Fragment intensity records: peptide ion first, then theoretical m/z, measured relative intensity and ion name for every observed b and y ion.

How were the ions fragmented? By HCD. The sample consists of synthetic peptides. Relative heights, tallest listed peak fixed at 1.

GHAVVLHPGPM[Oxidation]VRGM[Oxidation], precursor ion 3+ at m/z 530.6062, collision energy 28
166.05;0.87 y_1
195.09;0.48 b_2
266.12;0.14 b_3
357.71;0.19 b_7++
361.67;0.05 y_6++
365.19;0.12 b_4
434.74;0.05 b_9++
438.71;1.00 y_8++
464.26;0.08 b_5
507.24;0.06 y_9++
577.35;0.22 b_6
662.85;0.15 y_12++
698.37;0.46 y_13++
712.88;0.73 b_14++
714.40;0.23 b_7
722.33;0.08 y_6
779.35;0.05 y_7
876.41;0.22 y_8

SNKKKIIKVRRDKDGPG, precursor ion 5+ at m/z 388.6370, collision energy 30
173.09;0.64 y_2
202.08;0.27 b_2
230.11;0.17 y_3
293.69;0.42 b_5++
350.23;0.24 b_6++
414.24;0.66 y_11+++
451.94;1.00 y_12+++
494.64;0.36 y_13+++
537.33;0.24 y_14+++
564.32;0.40 y_10++
580.03;0.19 y_15+++
620.86;0.83 y_11++
677.40;0.66 y_12++
741.45;0.31 y_13++

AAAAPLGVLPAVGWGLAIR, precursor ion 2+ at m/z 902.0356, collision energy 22
175.12;0.05 y_1
214.12;0.21 b_3
285.16;0.20 b_4
495.29;0.05 b_6
529.35;0.03 y_5
651.38;0.25 b_8
759.96;1.00 y_15++
764.47;0.43 b_9
772.45;0.11 y_7
795.48;0.15 y_16++
1031.62;0.05 b_12
1039.60;0.75 y_10
1152.69;0.43 y_11
1251.76;0.05 y_12
1308.78;0.10 y_13
1518.92;0.33 y_15

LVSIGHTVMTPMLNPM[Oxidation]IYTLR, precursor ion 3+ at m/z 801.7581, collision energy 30
175.12;0.21 y_1
213.16;0.14 b_2
288.20;0.08 y_2
389.25;0.13 y_3
455.25;0.94 y_7++
512.27;0.09 y_8++
520.28;0.03 b_10++
552.31;0.32 y_4
568.81;0.15 y_9++
607.36;0.09 b_6
634.33;0.04 y_10++
665.40;0.37 y_5
682.86;0.12 y_11++
708.40;0.11 b_7
796.42;0.08 b_15++
807.47;0.16 b_8
812.43;0.10 y_6
909.49;1.00 y_7
926.48;0.03 b_17++
938.51;0.22 b_9
1023.53;0.40 y_8
1039.56;0.45 b_10
1136.61;0.11 y_9
1267.65;0.28 y_10
1364.71;0.03 y_11
1380.74;0.06 b_13
1494.78;0.10 b_14

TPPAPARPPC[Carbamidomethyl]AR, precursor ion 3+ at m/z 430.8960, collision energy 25
175.12;0.01 y_1
199.11;0.07 b_2
296.16;0.01 b_3
300.65;0.01 y_5++
367.20;0.01 b_4
378.70;0.01 y_6++
414.22;0.01 y_7++
462.75;0.12 y_8++
498.26;0.05 y_9++
535.29;0.01 b_6
546.79;1.00 y_10++
595.32;0.02 y_11++
600.29;0.01 y_5

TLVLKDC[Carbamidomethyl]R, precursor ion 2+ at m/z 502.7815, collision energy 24
175.12;0.04 y_1
215.14;0.73 b_2
289.64;0.04 y_4++
314.21;0.48 b_3
335.15;0.75 y_2
335.71;0.02 b_6++
346.18;0.11 y_5++
395.72;1.00 y_6++
427.29;0.08 b_4
450.18;0.24 y_3
452.26;0.16 y_7++
555.39;0.01 b_5
578.27;0.50 y_4
670.41;0.47 b_6
691.36;0.79 y_5
790.42;0.59 y_6
903.51;0.01 y_7

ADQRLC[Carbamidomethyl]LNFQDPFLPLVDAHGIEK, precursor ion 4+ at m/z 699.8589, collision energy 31
147.11;0.06 y_1
187.07;0.07 b_2
292.66;0.02 b_5++
315.13;0.01 b_3
327.68;0.04 y_6++
360.20;0.01 y_10+++
372.68;0.09 b_6++
385.20;0.01 y_7++
389.24;0.01 y_3
429.22;0.06 b_7++
434.73;0.05 y_8++
446.26;0.10 y_4
471.23;0.05 b_4
479.27;0.26 y_13+++
486.24;0.19 b_8++
491.27;0.03 y_9++
517.61;0.02 y_14+++
539.80;0.62 y_10++
559.77;0.26 b_9++
583.32;0.10 y_5
584.32;0.16 b_5
596.34;0.20 y_11++
623.80;0.02 b_10++
654.36;0.15 y_6
669.87;0.05 y_12++
681.32;0.07 b_11++
718.40;0.52 y_13++
729.84;0.02 b_12++
744.35;0.25 b_6
769.38;0.19 y_7
775.91;0.16 y_14++
839.94;0.04 y_15++
857.43;0.24 b_7
868.45;0.15 y_8
913.48;0.05 y_16++
970.50;0.02 y_17++
971.47;0.35 b_8
981.54;0.08 y_9
1078.59;1.00 y_10
1118.54;0.09 b_9
1191.67;0.07 y_11
1246.60;0.02 b_10
1338.74;0.02 y_12
1361.63;0.09 b_11
1435.79;0.05 y_13
1550.82;0.02 y_14

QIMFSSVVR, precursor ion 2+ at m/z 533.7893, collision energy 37
175.12;0.27 y_1
242.15;0.10 b_2
274.19;0.06 y_2
373.26;0.04 y_3
460.29;0.17 y_4
547.32;0.64 y_5
694.39;0.70 y_6
825.43;1.00 y_7
938.51;0.07 y_8

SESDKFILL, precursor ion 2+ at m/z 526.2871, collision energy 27
132.10;0.43 y_1
217.08;0.43 b_2
245.19;0.41 y_2
304.11;0.03 b_3
347.66;0.01 b_6++
358.27;0.01 y_3
404.20;0.05 b_7++
419.14;0.02 b_4
460.74;0.05 b_8++
482.77;0.01 y_8++
505.34;0.01 y_4
547.24;0.06 b_5
633.43;0.02 y_5
694.30;0.22 b_6
748.46;0.04 y_6
807.39;1.00 b_7
835.49;0.50 y_7
920.47;0.48 b_8
964.53;0.01 y_8

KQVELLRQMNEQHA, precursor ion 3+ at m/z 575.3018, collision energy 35
227.11;1.00 y_2
257.16;0.09 b_2
355.17;0.08 y_3
356.22;0.07 b_6++
356.23;0.07 b_3
563.82;0.05 b_9++
598.26;0.05 y_5
620.32;0.09 y_10++
620.85;0.12 b_10++
684.84;0.18 y_11++
685.37;0.24 b_11++
734.37;0.39 y_12++
749.40;0.13 b_12++
798.40;0.25 y_13++
867.54;0.04 b_7

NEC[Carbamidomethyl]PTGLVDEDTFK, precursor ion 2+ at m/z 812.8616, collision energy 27
147.11;0.02 y_1
244.09;0.25 b_2
294.18;0.03 y_2
395.23;0.04 y_3
404.12;0.53 b_3
501.18;0.01 b_4
510.26;0.04 y_4
562.78;0.01 y_10++
602.22;0.01 b_5
611.30;0.18 y_11++
639.30;0.08 y_5
659.25;0.01 b_6
691.32;0.51 y_12++
754.33;0.17 y_6
755.84;0.01 y_13++
772.33;0.02 b_7
853.39;0.21 y_7
871.40;0.01 b_8
966.48;0.07 y_8
1023.50;0.19 y_9
1124.55;0.09 y_10
1221.60;1.00 y_11
1331.54;0.01 b_12
1381.63;0.12 y_12

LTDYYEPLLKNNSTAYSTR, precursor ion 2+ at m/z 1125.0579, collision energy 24
175.12;0.08 y_1
330.17;0.09 b_3
363.20;0.08 y_3
493.23;0.08 b_4
526.26;0.08 y_4
597.30;0.04 y_5
656.29;0.08 b_5
732.89;0.48 y_13++
785.34;0.34 b_6
797.42;0.20 y_14++
878.95;0.17 y_15++
882.39;0.06 b_7
899.42;0.14 y_8
960.48;0.43 y_16++
995.47;0.10 b_8
1013.46;0.34 y_9
1017.99;0.13 y_17++
1108.56;0.21 b_9
1141.56;0.37 y_10
1254.64;0.15 y_11
1464.78;1.00 y_13
1593.82;0.21 y_14
1756.89;0.05 y_15

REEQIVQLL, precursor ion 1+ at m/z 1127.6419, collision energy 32
286.15;0.32 b_2
415.19;1.00 b_3
543.25;0.27 b_4
656.34;0.26 b_5
755.40;0.50 b_6
883.46;0.49 b_7
996.55;0.60 b_8